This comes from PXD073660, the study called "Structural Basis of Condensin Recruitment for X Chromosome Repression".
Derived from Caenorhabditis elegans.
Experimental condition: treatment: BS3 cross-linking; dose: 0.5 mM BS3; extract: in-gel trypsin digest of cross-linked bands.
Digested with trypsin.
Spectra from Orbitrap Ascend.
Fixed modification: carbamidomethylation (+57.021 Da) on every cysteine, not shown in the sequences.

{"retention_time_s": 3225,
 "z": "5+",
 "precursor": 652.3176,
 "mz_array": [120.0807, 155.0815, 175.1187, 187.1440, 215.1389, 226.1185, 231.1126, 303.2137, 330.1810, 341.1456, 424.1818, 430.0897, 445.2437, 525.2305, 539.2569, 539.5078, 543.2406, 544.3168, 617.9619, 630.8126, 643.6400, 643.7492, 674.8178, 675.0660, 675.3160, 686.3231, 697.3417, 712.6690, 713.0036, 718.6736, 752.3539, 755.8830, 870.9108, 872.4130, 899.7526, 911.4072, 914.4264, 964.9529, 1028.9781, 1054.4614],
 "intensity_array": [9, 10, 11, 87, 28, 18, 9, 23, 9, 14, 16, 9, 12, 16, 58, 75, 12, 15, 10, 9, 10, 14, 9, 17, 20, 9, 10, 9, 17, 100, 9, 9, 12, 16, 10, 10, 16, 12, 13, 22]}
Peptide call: TIFTVPQDTTPGATSN[+0.9840]DLHHLVSVM[+15.9949]CDKR 85%
Formula: C138H221N39O48S2; Calculated monoisotopic mass: 3256.5493 Da; Precursor mass error: +0.7 ppm; Bond coverage: 12 of 28; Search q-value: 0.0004; Protein match: Condensin complex subunit 1 (dpy-28, Q9U2M1); Protein positions: 1085-1113; Organism: Caenorhabditis elegans
Peak annotations:
* 120.0807 = Imm-F
* 155.0815 = int PG
* 175.1187 = y1
* 187.1440 = a2
* 215.1389 = b2
* 226.1185 = int PQ
* 303.2137 = y2
* 341.1456 = int PQD
* 445.2437 = b4-H2O
* 543.2406 = int PQDTT
* 544.3168 = b5-H2O
* 630.8126 = y10++
* 643.6400 = y16+++
* 686.3231 = y18+++
* 718.6736 = y19+++
* 752.3539 = y20+++
* 755.8830 = y12++
* 870.9108 = y14++
* 911.4072 = y7
* 914.4264 = y15++
* 964.9529 = y16++
* 1028.9781 = y18++